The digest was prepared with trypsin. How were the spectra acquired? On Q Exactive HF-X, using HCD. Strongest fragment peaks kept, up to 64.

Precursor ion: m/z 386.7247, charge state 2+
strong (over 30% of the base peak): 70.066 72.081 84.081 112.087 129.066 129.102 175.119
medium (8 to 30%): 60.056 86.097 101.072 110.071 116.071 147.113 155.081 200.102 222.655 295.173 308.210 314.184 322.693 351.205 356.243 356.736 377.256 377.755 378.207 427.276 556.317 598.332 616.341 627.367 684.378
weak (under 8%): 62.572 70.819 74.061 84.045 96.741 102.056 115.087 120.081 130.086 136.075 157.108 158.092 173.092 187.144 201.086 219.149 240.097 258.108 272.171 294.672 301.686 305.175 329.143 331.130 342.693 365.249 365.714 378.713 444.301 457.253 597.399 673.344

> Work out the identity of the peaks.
{"175.119": "y1", "444.301": "y3", "322.693": "y5(2+)", "351.205": "y6(2+)", "129.066": "b2", "200.102": "b3", "329.143": "b4", "598.332": "b6", "157.108": "y1-H2O", "158.092": "y1-NH3", "427.276": "y3-NH3", "556.317": "y4-NH3", "627.367": "y5-NH3", "314.184": "y5-NH3(2+)", "684.378": "y6-NH3", "342.693": "y6-NH3(2+)", "101.072": "a2", "378.207": "prec-NH3(2+)", "173.092": "AE-CO internal", "201.086": "AE internal", "240.097": "GAE-H2O internal", "258.108": "GAE internal", "84.045": "immonium E-H2O", "86.097": "immonium L/I", "102.056": "immonium E", "112.087": "immonium R-NH3"}

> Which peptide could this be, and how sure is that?
  AGAELRR: 98%

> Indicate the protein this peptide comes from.
Phosphoribosylformylglycinamidine synthase (PFAS, O15067), residues 1139 to 1145; number of other genes with the same peptide: 1.

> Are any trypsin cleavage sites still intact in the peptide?
1; cleavage was missed after R6.

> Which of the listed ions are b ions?
b2, b3, b4 and b6.

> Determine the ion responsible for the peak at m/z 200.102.
You are looking at b3 at m/z 200.102, which corresponds to the first 3 residues (AGA), charge 1+.